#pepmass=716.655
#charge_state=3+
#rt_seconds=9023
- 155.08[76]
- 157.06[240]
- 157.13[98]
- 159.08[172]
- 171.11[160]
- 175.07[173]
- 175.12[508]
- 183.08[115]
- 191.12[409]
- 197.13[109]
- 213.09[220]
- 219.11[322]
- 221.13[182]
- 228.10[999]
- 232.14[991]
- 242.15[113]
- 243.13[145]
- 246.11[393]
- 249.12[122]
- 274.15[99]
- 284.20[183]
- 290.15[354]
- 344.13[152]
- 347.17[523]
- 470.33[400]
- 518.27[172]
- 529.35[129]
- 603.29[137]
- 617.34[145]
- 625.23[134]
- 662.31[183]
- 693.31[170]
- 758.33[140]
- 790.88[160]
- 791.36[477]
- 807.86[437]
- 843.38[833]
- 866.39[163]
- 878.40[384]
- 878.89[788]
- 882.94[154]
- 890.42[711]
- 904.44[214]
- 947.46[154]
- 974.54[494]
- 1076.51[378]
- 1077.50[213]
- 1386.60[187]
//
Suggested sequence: SSAFAAVEGDHWVESLDDGR - highly likely, 90%
Bond coverage: 11 of 19 | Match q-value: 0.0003 | Organism: Pseudomonas aeruginosa
Peak labels: b2-H2O at 157.06, internal SA at 159.08, internal AV at 171.11, b2 at 175.07, y1 at 175.12, internal AF-CO at 191.12, internal AF at 219.11, b3-H2O at 228.10, y2 at 232.14, internal AAV at 242.15, b3 at 246.11, internal AFA at 290.15, y3 at 347.17, y6 at 662.31, y12++ at 693.31, y7 at 791.36, y16++ at 878.40, y16++ M+1 at 878.89, y8 at 890.42, y9 at 1076.51

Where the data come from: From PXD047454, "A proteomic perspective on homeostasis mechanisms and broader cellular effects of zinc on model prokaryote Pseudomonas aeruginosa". The sample under study is from Pseudomonas aeruginosa PAO1. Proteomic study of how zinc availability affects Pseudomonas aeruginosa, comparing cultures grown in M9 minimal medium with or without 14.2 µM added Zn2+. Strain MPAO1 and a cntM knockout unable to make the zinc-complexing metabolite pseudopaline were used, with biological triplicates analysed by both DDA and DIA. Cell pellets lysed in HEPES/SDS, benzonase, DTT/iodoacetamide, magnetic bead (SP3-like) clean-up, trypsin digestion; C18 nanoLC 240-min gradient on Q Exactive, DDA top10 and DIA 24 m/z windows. Recorded for this sample: material: cells; medium: M9 minimal medium; time: 16 h (mid-log phase). Proteolysis was carried out with trypsin. Source instrument: Q Exactive.